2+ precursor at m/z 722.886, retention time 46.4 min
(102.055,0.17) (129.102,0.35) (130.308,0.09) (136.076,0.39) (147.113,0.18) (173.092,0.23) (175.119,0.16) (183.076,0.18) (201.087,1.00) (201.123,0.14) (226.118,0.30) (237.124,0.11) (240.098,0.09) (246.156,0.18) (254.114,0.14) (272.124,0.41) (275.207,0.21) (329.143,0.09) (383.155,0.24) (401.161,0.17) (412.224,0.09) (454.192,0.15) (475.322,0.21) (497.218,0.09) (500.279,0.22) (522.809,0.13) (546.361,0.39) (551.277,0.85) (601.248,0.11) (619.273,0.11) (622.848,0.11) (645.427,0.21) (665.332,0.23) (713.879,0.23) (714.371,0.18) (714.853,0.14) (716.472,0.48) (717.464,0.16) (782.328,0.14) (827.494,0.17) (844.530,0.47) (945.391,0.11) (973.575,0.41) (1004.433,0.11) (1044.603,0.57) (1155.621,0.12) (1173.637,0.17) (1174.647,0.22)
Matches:
1) EAAEAEQAVASIKK - 0.99
PTMs: none; Formula: C61H105N17O23; Intensity explained: 70%; Backbone bonds with an ion: 11 of 13; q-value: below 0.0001; Taxon: Bacillus atrophaeus; Residues the ladder does not order: E1-A2, S11-I12
Fragment ions:
b2: 201.087
y10: 1044.603
y7: 716.472
y8: 844.530
b3: 272.124
y9: 973.575
y5: 546.361
y1-H2O: 129.102
b4-H2O: 383.155
prec-H2O++: 713.879
a2: 173.092
y11 isotope: 1174.647
y2: 275.207
y6: 645.427
y4: 475.322
prec-NH3++: 714.371
y1: 147.113
b2-H2O: 183.076
b4: 401.161
y11: 1173.637
y8-NH3: 827.494
a1: 102.055
b5-H2O: 454.192
SI internal: 201.123
b8-H2O: 782.328
b3-H2O: 254.114
y10++: 522.809
y11-H2O: 1155.621
y12++: 622.848
b6: 601.248
AEQ internal: 329.143

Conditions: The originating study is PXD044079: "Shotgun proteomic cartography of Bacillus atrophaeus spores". Species: Bacillus atrophaeus ATCC 9372. Shotgun proteomics was used to catalogue the proteome of Bacillus atrophaeus spores, a biological indicator used to test decontamination procedures. Four spore protein samples were analysed. Proteolysis: trypsin. The data come from Q Exactive HF.